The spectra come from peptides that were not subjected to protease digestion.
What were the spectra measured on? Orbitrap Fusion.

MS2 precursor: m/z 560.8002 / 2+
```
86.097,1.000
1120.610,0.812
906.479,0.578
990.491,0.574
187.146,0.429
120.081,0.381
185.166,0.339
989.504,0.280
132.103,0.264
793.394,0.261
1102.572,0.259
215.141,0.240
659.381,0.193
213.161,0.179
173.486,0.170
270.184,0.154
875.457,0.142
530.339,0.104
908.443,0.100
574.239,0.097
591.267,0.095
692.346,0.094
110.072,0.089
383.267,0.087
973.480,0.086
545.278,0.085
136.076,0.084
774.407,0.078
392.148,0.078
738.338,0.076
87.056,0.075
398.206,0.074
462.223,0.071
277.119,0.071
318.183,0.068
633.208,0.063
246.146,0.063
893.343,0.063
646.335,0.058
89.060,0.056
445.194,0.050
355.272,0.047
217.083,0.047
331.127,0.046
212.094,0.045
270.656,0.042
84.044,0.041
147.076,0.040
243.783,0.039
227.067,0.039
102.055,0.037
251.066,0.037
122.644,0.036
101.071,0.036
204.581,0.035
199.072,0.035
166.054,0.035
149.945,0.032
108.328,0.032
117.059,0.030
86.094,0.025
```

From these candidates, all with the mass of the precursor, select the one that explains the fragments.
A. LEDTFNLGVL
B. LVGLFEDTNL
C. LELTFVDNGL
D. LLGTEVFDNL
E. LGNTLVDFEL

B, that is, LVGLFEDTNL. Matches (b and y ions) = 2 for A, 14 for B, 2 for C, 4 for D and 2 for E.

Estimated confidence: 0.99
Matched peaks: 86.10 L/I immonium, 990.49 y9-NH3+, 120.08 F immonium, 185.17 a2+, 989.50 b9+, 132.10 y1+, 659.38 b6+, 213.16 b2+, 270.18 b3+, 875.46 b8+, 530.34 b5+, 908.44 y8+, 574.24 y5-NH3+, 591.27 y5+, 383.27 b4+, 774.41 b7+, 392.15 internal-FED, 738.34 y6+, 87.06 N immonium, 462.22 y4+, 277.12 internal-FE, 318.18 internal-GLF, 246.15 y2+, 445.19 y4-NH3+, 355.27 a4+, 217.08 internal-DT, 331.13 internal-DTN, 84.04 E-H2O immonium, 102.06 E immonium, 199.07 internal-DT-H2O